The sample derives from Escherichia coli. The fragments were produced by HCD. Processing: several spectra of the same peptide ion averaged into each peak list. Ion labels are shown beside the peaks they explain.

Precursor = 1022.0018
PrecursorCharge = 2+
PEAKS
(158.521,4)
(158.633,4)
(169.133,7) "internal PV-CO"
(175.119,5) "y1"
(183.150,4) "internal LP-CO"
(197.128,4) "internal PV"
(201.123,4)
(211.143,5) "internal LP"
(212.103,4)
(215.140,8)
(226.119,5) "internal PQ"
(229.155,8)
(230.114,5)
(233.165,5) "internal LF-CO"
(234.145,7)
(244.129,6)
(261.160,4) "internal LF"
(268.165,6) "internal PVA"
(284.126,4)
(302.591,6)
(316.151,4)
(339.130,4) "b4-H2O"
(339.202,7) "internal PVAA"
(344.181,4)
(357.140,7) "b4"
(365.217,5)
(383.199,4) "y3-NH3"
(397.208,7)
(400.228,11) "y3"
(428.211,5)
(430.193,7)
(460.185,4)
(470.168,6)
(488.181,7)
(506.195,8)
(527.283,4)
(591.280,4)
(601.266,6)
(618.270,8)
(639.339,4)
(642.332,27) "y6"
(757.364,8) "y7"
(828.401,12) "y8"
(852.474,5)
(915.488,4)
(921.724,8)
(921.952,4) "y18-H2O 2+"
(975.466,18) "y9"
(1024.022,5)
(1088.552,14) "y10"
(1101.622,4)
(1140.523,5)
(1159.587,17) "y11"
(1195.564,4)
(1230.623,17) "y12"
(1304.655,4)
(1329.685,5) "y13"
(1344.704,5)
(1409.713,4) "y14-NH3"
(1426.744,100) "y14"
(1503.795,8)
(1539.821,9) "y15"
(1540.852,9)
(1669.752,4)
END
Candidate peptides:
- E(pyro)ASSM(ox)LPVAALFADGNAPQR	confident
Monoisotopic mass: 2041.9891 Da | Backbone bonds with an ion: 13 of 19 | Taxon: Escherichia coli | Order not fixed by the main ion series: E1-S4, G15-A17, P18-Q19